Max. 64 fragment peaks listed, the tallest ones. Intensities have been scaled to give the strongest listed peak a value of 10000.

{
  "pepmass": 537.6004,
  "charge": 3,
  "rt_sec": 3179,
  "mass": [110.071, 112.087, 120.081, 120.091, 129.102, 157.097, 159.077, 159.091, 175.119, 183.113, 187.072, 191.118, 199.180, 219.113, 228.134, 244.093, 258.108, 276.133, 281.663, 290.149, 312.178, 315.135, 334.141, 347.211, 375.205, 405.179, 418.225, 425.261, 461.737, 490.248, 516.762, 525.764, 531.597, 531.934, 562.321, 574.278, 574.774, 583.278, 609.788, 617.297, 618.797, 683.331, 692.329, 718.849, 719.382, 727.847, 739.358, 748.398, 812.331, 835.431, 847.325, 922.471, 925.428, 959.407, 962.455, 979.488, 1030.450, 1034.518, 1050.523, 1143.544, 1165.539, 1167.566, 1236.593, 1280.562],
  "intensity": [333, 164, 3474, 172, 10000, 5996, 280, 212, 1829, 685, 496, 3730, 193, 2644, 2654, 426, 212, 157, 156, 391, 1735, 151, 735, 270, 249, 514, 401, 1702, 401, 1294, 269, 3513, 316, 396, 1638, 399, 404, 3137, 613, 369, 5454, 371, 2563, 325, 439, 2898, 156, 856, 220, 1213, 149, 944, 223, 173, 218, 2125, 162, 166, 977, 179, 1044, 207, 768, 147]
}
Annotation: 175.119 y1+ +R, 312.178 y2+ +H, 425.261 y3+ +L, 562.321 y4+ +H, 281.663 y4++, 748.398 y5+ +W, 835.431 y6+ +S, 418.225 y6++, 922.471 y7+ +S, 461.737 y7++, 979.488 y8+ +G, 490.248 y8++, 1050.523 y9+ +A, 525.764 y9++, 1165.539 y10+ +D, 583.278 y10++, 1236.593 y11+ +A, 618.797 y11++, 692.329 y12++ +F, 727.847 y13++ +A, 157.097 b2+ +GV, 228.134 b3+ +A, 375.205 b4+ +F, 718.849 b14++, 962.455 y8-NH3+, 516.762 y9-H2O++, 574.278 y10-H2O++, 574.774 y10-NH3++, 609.788 y11-H2O++, 683.331 y12-H2O++, 129.102 a2+, 531.597 prec-H2O+++, 159.077 int AD-CO, 187.072 int AD, 191.118 int AF-CO, 219.113 int AF, 244.093 int DAG, 258.108 int ADA, 290.149 int AFA, 334.141 int FAD, 405.179 int AFAD, 110.071 imm(H), 112.087 imm(R-NH3), 120.081 imm(F), 159.091 imm(W), 531.934 prec-H2O+++ isotope
Best hit: GVAFADAGSSWHLHR
Est. probability: 99%
Mods: none; Formula: C72H103N23O20; Theoretical neutral mass: 1609.7750 Da; Cleavages seen: 13 of 14; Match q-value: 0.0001; From protein: Steroid 17-alpha-hydroxylase/17,20 lyase (Cyp17a1, P11715); Order not shown by the fragments: G1-V2

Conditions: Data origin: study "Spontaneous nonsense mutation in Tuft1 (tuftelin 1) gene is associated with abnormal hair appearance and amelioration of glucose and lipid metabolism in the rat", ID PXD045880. Species of origin: Rattus norvegicus. Sample conditions: strain: BXH6 recombinant inbred; material: liver; genotype: Tuft1 nonsense mutant. Digestion enzyme: trypsin. MS instrument: Orbitrap Exploris 480 | fragmentation: HCD.